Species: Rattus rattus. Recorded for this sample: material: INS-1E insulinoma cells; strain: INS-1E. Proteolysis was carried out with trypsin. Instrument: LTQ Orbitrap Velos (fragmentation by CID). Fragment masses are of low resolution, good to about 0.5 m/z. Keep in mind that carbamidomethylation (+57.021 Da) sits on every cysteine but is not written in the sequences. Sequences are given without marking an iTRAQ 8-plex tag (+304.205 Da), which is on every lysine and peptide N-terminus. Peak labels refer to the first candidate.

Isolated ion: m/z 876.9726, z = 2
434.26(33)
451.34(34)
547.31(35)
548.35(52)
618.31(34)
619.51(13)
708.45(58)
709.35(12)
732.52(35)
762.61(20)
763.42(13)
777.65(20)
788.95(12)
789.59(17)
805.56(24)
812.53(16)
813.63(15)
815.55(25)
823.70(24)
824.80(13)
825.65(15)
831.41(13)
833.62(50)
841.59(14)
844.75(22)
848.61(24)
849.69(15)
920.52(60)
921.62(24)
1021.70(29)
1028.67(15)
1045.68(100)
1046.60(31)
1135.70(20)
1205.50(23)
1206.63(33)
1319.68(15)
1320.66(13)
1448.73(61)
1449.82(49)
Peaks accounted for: {"451.34": "y1", "548.35": "y2", "708.45": "y3", "823.70": "y4", "920.52": "y5", "1021.70": "y6", "1135.70": "y7", "1206.63": "y8", "1319.68": "y9", "434.26": "b1", "547.31": "b2", "618.31": "b3", "732.52": "b4", "833.62": "b5", "1045.68": "b7", "1205.50": "b8", "815.55": "b5-H2O", "1028.67": "b7-NH3", "805.56": "y4-H2O or a5", "619.51": "b3 isotope", "709.35": "y3 isotope", "824.80": "y4 isotope", "921.62": "y5 isotope", "1046.60": "b7 isotope", "1320.66": "y9 isotope"}
Best match: ELANTPDCPK
Conf.: confident
Could also be: none
Modified residues: only the fixed ones; Chemical formula: C61[13C]14H125N19[15N]2O24S; Calculated monoisotopic mass: 1751.9337 Da; Intensity explained: 71%; Bond coverage: 9 of 9; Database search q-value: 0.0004; Source protein: Phosphatidylinositol transfer protein beta isoform (Pitpnb, P53812); Position in protein: 180-189; Measured neutral mass: 1751.931 Da; Order taken from the database: none